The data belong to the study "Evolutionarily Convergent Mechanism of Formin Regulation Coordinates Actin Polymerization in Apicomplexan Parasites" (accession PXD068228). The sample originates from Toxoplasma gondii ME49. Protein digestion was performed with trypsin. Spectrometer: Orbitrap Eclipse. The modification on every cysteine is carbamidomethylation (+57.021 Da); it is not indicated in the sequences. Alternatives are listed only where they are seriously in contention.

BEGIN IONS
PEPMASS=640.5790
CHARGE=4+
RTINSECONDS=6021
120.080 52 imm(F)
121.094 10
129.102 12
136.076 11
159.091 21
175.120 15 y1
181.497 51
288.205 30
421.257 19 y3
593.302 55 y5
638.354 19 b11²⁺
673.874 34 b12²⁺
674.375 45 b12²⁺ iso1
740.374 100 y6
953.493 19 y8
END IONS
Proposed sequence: LDKLHIEESPLAMENVFGDFVR (90%)
Modifications: none
Calculated mass: 2558.2839 Da
Error: +1.2 ppm
Intensity explained: 73%
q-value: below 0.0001
Order not fixed by the main ion series: L1-L11, M13-E14, N15-V16, G18-D19, F20-V21